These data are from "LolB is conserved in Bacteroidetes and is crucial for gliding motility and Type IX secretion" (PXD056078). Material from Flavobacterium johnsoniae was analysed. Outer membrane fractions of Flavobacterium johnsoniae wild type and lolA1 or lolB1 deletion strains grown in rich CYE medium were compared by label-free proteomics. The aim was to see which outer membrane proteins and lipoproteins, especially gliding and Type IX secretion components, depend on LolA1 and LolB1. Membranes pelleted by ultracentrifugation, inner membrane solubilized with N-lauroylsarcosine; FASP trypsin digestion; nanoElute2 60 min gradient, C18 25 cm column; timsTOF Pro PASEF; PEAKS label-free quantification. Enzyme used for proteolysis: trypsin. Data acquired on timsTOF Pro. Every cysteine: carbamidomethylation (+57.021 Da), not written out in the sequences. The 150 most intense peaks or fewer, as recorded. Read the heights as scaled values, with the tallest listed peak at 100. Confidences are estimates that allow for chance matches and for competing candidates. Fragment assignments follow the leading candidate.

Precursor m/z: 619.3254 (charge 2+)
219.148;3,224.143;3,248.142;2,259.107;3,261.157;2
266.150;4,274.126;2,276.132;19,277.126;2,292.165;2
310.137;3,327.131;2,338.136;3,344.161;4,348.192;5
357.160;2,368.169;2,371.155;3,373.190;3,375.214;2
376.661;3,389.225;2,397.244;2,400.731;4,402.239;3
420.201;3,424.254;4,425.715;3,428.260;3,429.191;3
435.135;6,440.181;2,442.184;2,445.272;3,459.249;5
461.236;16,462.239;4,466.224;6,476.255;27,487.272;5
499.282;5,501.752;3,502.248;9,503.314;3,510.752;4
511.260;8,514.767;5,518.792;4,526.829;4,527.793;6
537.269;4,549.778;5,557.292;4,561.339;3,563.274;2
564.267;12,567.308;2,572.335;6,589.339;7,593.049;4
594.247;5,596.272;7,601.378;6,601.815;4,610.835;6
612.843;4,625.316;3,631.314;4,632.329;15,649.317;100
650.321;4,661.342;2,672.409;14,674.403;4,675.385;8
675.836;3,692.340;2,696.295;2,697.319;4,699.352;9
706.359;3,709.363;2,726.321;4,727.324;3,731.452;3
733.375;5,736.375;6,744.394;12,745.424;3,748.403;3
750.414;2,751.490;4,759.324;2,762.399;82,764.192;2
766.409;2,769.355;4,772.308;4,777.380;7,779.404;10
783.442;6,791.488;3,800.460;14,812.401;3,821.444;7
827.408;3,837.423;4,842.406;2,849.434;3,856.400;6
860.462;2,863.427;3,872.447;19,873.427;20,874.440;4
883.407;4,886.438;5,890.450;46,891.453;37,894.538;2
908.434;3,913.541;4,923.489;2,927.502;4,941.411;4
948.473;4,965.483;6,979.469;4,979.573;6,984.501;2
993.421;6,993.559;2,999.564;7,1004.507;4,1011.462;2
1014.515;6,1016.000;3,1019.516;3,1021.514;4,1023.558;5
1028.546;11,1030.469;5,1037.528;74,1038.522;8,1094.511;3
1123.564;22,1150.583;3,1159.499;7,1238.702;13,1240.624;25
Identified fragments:
261.157 y2
348.192 b3
373.190 y7-NH3^2
461.236 y4
462.239 y4 13C
476.255 b4
510.752 y9-NH3^2
561.339 a5
589.339 b5
649.317 y6
650.321 y6 13C
744.394 y7-H2O
762.399 y7
872.447 y8-H2O
873.427 y8-NH3
890.450 y8
891.453 y8 13C
1019.516 y9-H2O
1037.528 y9
Proposed peptide: SLFQLSTAENK - 99%
Modified residues: none; Molecular formula: C54H88N14O19; Monoisotopic mass: 1236.6350 Da; Backbone bonds with an ion: 6 of 10; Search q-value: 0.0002; Order taken from the database: S1-L2, S6-T7, A8-E9, N10-K11